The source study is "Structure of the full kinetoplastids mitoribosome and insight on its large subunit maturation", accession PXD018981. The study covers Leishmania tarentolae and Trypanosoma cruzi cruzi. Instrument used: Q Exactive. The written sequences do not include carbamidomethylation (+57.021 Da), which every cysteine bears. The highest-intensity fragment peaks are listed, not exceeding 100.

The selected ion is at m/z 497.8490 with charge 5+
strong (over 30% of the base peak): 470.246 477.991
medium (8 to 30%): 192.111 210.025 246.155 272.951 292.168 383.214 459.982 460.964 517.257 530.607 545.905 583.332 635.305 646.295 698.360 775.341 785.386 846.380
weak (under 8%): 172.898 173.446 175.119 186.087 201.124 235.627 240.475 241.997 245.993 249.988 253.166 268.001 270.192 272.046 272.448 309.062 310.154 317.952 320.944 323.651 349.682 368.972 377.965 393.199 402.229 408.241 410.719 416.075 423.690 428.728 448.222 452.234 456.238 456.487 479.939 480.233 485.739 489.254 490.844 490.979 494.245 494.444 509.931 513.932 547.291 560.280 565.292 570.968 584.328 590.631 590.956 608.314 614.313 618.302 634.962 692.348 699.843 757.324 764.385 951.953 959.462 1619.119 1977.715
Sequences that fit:
  LRCSEEALKKANDGQSDLSHAR	high
Formula: C100H169N35O37S; Matched intensity: 46%; Measured neutral mass: 2484.209 Da
Identified fragments:
mz,ion
175.12,y1
186.09,AN internal
192.11,y3++
201.12,LS internal
235.63,y4++
246.16,y2
253.17,b2-NH3
270.19,b2
292.17,y5++
323.65,b5++
349.68,y6++
383.21,y3
393.20,y7++
402.23,a3
423.69,b7++
448.22,y8-H2O++
452.23,y4-H2O
470.25,y4
480.23,b8++
485.74,y9++
489.25,a4
494.25,parent-H2O^5
494.44,parent-NH3^5
517.26,b4
547.29,y15+++
570.97,y16+++
583.33,y5
584.33,y5 M+1
618.30,a5
634.96,b17+++
646.30,b5
692.35,b12-NH3++
698.36,y6
699.84,y13++
757.32,b6-H2O
775.34,b6
785.39,y7
846.38,b7
951.95,b17++
959.46,b8